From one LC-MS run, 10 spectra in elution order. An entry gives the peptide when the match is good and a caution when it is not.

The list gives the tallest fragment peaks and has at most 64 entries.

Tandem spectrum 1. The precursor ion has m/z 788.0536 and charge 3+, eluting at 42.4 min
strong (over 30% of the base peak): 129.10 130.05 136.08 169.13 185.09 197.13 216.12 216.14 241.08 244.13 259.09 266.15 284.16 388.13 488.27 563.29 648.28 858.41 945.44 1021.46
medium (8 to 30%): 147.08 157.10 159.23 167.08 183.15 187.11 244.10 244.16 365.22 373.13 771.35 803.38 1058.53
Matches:
- (+42.01)-SEEAPKHEAPSVISPIENEEK 90%
Explained intensity: 56%
Backbone bonds with an ion: 8 of 20
Neutral mass: 2361.139 Da
Assigned peaks:
y1-H2O 129.10
b1 130.05
b2-H2O 241.08
b2 259.09
internal-PSV-H2O 266.15
internal-PSV 284.16
internal-ENE 373.13
b3 388.13
internal-PKHEA 563.29
y5 648.28
b7-H2O 803.38
y7 858.41
y8 945.44
b9 1021.46
y9 1058.53

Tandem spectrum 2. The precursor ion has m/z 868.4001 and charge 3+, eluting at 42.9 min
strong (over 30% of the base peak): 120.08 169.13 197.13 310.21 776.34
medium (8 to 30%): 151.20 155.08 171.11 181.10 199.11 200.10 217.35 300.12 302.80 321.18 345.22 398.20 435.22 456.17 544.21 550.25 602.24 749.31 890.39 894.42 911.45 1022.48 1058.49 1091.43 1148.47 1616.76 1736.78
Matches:
- PVIPSDTSNFPTAQGSNNPEDNSSK 90%
Explained intensity: 76%
Backbone bonds with an ion: 9 of 24
Neutral mass: 2602.178 Da
Assigned peaks:
imm(F) 120.08
a2 169.13
internal-PT-CO 171.11
internal-PT-H2O 181.10
b2 197.13
internal-PT 199.11
internal-AQ 200.10
internal-PSD 300.12
b3 310.21
y3 321.18
internal-PTAQ 398.20
y4 435.22
internal-NPED 456.17
y5 550.25
internal-PSDTSN 602.24
y7 776.34
y8 890.39
b9-NH3 894.42
b9 911.45
y11 1148.47

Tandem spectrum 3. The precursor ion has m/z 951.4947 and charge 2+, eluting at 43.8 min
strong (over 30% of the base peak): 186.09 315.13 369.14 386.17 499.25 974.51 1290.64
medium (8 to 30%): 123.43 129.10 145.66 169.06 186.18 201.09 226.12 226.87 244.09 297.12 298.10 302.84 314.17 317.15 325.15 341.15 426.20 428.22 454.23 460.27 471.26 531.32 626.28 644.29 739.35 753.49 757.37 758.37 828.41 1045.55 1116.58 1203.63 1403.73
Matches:
- ANEAIISSAAPGSTTAELAK 99%
Explained intensity: 78%
Backbone bonds with an ion: 11 of 19
Neutral mass: 1900.975 Da
Assigned peaks:
y1-H2O 129.10
b2-NH3 169.06
b2 186.09
internal-EA 201.09
internal-APG 226.12
internal-NE 244.09
b3-H2O 297.12
b3-NH3 298.10
internal-EAI 314.17
b3 315.13
internal-SSAA 317.15
b4-NH3 369.14
b4 386.17
internal-NEAI 428.22
y4 460.27
a5 471.26
b5 499.25
y5 531.32
y10 974.51
y11 1045.55
y12 1116.58
y13 1203.63
y14 1290.64
y15 1403.73

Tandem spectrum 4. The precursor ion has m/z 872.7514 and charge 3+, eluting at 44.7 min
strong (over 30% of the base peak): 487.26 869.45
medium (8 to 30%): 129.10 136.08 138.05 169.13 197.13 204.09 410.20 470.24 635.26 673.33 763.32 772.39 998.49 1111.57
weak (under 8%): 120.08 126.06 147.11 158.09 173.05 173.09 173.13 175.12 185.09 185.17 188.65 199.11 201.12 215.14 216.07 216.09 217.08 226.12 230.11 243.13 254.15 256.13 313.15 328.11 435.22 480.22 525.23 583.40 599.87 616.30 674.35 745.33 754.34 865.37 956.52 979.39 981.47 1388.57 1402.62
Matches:
- TDPTGYTQDPSAATVLEPVGEPSQR 90%
Explained intensity: 71%
Backbone bonds with an ion: 11 of 24
Neutral mass: 2615.232 Da
Assigned peaks:
imm(Y) 136.08
y1-NH3 158.09
internal-PV-CO 169.13
internal-AT 173.09
internal-TV-CO 173.13
y1 175.12
internal-PS 185.09
internal-PV 197.13
internal-PT 199.11
internal-TV 201.12
internal-LE-CO 215.14
b2 217.08
internal-TQ 230.11
internal-LE 243.13
internal-PVG 254.15
internal-PTG 256.13
internal-PSQ 313.15
y8++ 435.22
y4-NH3 470.24
y4 487.26
y5 616.30
b6 635.26
y6 673.33
y7 772.39
y8 869.45
b9 979.39
y9-NH3 981.47
y9 998.49
y10 1111.57
b14-H2O 1388.57

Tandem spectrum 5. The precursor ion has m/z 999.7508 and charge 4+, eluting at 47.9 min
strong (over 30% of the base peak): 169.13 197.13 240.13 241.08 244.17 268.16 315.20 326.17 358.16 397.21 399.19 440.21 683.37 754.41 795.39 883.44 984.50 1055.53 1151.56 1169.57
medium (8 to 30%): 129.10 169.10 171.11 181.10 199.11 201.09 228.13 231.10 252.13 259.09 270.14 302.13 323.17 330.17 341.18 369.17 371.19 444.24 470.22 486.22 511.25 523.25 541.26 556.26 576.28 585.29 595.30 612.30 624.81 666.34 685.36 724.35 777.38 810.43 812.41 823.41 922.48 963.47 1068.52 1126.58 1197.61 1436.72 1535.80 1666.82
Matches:
- (+42.01)-SEVQKPVEETPVAVPTAEPVEAPAATEAAATEAPAAEAPK 90%
Explained intensity: 85%
Backbone bonds with an ion: 19 of 39
Neutral mass: 3994.974 Da
Assigned peaks:
y1-H2O 129.10
internal-AP 169.10
internal-PV-CO 169.13
internal-VA 171.11
internal-TP-H2O 181.10
internal-PV 197.13
internal-TP 199.11
internal-AE 201.09
internal-VQ 228.13
a2 231.10
internal-APA 240.13
b2-H2O 241.08
y2 244.17
internal-PTA-H2O 252.13
b2 259.09
internal-PVA 268.16
internal-PTA 270.14
internal-TAE 302.13
y3 315.20
internal-PVE 326.17
a3 330.17
internal-PAAT 341.18
b3 358.16
b7-NH3++ 397.21
internal-PTAE 399.19
internal-PAAEA 440.21
y4 444.24
internal-PAATE 470.22
b4 486.22
internal-PAATEA 541.26
internal-PVEET 556.26
b10-H2O++ 576.28
b10++ 585.29
internal-PTAEPV 595.30
b11-H2O++ 624.81
y7-NH3 666.34
y7 683.37
y8 754.41
b7 810.43
y9 883.44
y10 984.50
y11 1055.53
b9 1068.52
y12 1126.58
b10-H2O 1151.56
b10 1169.57
y13 1197.61
b13 1436.72
b14 1535.80
y18 1666.82

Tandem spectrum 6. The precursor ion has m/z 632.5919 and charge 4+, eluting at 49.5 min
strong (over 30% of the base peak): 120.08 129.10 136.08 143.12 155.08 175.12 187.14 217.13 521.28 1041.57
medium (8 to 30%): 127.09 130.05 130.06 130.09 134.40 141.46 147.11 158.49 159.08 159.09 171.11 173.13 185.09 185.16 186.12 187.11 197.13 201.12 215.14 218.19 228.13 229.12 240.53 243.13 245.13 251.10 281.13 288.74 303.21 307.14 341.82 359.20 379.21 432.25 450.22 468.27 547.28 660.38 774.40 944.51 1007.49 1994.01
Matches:
- GKNIVIATGSEATPFPGLNIDEKR 90%
Explained intensity: 31%
Backbone bonds with an ion: 9 of 23
Neutral mass: 2526.338 Da
Assigned peaks:
imm(F) 120.08
y1 175.12
b2 186.12
y2 303.21
y3 432.25
y9++ 521.28
y4 547.28
y5 660.38
y6 774.40
y8 944.51
y9 1041.57

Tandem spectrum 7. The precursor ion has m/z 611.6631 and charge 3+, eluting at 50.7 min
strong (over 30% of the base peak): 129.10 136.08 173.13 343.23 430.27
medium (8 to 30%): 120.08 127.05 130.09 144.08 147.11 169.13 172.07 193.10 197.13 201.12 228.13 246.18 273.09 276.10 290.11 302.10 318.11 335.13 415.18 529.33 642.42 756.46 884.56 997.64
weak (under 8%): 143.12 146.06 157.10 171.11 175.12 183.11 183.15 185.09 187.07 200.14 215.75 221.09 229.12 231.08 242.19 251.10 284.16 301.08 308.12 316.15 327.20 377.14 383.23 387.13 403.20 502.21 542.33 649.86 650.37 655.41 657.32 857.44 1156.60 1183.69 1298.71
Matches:
- NGYSLDGELKNLVSPVK 99%
Explained intensity: 82%
Backbone bonds with an ion: 13 of 16
Neutral mass: 1831.967 Da
Assigned peaks:
y1-H2O 129.10
y1-NH3 130.09
imm(Y) 136.08
a2 144.08
y1 147.11
internal-SP-CO 157.10
internal-PV-CO 169.13
b2 172.07
internal-SL-CO 173.13
internal-SL-H2O 183.11
internal-SP 185.09
internal-GE 187.07
internal-GY-CO 193.10
internal-PV 197.13
internal-NL-CO 200.14
internal-SL 201.12
internal-GY 221.09
internal-NL 228.13
internal-LD 229.12
internal-LK 242.19
y2 246.18
internal-YS 251.10
internal-VSP 284.16
internal-GYS-H2O 290.11
internal-DGE 302.10
internal-GYS 308.12
internal-SLD 316.15
b3-NH3 318.11
internal-NLV 327.20
b3 335.13
y3 343.23
internal-LDGE 415.18
y4 430.27
y5 529.33
y6 642.42
y12++ 649.86
y12++ iso1 650.37
y7 756.46
y8 884.56
y9 997.64
y11 1183.69

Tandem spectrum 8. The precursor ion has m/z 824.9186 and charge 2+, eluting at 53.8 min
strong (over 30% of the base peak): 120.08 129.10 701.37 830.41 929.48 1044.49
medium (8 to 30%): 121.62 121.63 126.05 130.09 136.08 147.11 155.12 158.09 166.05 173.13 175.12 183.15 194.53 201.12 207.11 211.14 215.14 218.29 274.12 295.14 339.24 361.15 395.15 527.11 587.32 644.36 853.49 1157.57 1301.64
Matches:
- LSFGSIDVENANINR 99%
Explained intensity: 53%
Backbone bonds with an ion: 9 of 14
Neutral mass: 1647.823 Da
Assigned peaks:
imm(F) 120.08
y1-NH3 158.09
a2 173.13
y1 175.12
b2 201.12
y5 587.32
y6 701.37
y7 830.41
y8 929.48
y9 1044.49
y10 1157.57
y12 1301.64

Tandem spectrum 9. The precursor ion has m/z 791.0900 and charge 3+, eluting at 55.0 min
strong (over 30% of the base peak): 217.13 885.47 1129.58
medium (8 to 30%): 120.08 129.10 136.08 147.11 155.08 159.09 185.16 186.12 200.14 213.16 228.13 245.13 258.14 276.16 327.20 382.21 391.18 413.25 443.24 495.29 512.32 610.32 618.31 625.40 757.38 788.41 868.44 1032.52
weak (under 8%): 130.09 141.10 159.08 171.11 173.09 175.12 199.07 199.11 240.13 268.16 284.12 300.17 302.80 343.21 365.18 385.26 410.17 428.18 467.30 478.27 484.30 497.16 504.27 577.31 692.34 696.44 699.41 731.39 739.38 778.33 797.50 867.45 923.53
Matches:
- GKNIVIATGSEATPFPGLNIDEK 99%
Explained intensity: 80%
Backbone bonds with an ion: 17 of 22
Neutral mass: 2370.248 Da
Assigned peaks:
imm(F) 120.08
y1-H2O 129.10
y1-NH3 130.09
y1 147.11
internal-PG 155.08
internal-TG 159.08
internal-GL 171.11
internal-AT 173.09
internal-IV-CO 185.16
b2 186.12
internal-TP 199.11
internal-NI-CO 200.14
internal-IV 213.16
internal-PF-CO 217.13
internal-NI 228.13
internal-PF 245.13
y2-H2O 258.14
internal-PGL 268.16
y2 276.16
b3 300.17
internal-NIV 327.20
internal-PGLN 382.21
a4 385.26
y3 391.18
b4 413.25
y8++ 443.24
b5-NH3 495.29
y4 504.27
b5 512.32
internal-PGLNID 610.32
y5 618.31
b6 625.40
b7 696.44
y6 731.39
y7 788.41
b8 797.50
y8-H2O 867.45
y8-NH3 868.44
y8 885.47
b10-H2O 923.53
y9 1032.52
y10 1129.58

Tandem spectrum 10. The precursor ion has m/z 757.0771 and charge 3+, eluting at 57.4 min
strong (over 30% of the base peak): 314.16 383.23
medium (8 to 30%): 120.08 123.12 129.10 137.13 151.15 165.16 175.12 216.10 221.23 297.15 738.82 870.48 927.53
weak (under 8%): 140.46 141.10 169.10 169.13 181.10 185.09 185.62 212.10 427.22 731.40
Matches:
- VSQTNPTVELNLLELRTGER 60%
Neutral mass: 2268.209 Da
Assigned peaks:
b2-H2O 169.10
y1 175.12
y3++ 181.10
b3-H2O 297.15
y6 731.40
y15++ 870.48

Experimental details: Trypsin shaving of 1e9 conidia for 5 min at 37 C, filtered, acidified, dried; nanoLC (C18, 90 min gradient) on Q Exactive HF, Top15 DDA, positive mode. The sample: material: conidial surface peptides (trypsin shaving); medium: potato dextrose agar. Peptides were generated by digestion with trypsin. MS instrument: Q Exactive HF.